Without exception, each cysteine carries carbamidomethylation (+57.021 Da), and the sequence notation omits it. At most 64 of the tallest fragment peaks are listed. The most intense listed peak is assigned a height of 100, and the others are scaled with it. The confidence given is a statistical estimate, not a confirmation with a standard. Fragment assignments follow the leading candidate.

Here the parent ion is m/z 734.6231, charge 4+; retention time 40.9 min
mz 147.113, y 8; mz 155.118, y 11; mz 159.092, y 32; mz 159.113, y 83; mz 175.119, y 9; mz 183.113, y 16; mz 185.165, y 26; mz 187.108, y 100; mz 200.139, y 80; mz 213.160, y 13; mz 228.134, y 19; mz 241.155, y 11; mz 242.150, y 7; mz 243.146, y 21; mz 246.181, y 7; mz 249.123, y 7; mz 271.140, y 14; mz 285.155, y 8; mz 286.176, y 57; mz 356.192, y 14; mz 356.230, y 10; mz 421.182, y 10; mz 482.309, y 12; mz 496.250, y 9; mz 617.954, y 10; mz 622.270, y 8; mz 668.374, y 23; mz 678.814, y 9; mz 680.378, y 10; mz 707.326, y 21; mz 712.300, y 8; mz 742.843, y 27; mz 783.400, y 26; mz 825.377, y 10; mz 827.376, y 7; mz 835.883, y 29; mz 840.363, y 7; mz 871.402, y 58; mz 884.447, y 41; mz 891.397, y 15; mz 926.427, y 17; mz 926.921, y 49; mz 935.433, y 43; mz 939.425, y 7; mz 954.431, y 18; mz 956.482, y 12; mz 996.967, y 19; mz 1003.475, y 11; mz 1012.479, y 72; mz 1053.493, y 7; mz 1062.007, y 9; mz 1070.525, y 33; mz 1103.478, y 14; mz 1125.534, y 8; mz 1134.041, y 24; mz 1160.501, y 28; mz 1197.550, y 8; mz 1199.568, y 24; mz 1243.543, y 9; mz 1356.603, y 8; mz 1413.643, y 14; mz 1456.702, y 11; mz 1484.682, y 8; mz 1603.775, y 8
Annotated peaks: 147.11 (y1), 159.09 (imm(W)), 159.11 (a2), 185.17 (internal VL-CO), 187.11 (b2), 213.16 (internal VL), 228.13 (internal LGG), 246.18 (y2), 271.14 (internal GGGV), 285.16 (internal LGGG), 286.18 (b3), 421.18 (internal PGHE), 482.31 (y4), 668.37 (y6), 783.40 (y7), 884.45 (y8), 926.92 (y16-NH3++), 935.43 (y16++), 1003.48 (y18-H2O++), 1012.48 (y18++), 1053.49 (y9-NH3), 1062.01 (y19++), 1070.53 (y9), 1125.53 (b23-H2O++), 1134.04 (y21++), 1199.57 (y10), 1456.70 (y13), 1603.78 (y14)
Sequence: SVVLGGGVGSVPGHEFGSIEWTDGEHVVK
ID confidence: 99%
Other contenders: nothing close
PTMs: none | Molecular formula: C131H199N35O42 | Precursor mass error: +4.1 ppm | Explained intensity: 57% | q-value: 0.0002 | Measured neutral mass: 2934.463 Da

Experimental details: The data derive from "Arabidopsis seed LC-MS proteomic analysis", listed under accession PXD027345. Biological source: Arabidopsis thaliana. Experimental condition: strain: Columbia-0; material: germinating seeds; genotype: wild type; extract: total protein, chloroform/methanol precipitation, tryptic digest. Proteins were proteolysed with trypsin. Measured on Q Exactive HF (HCD).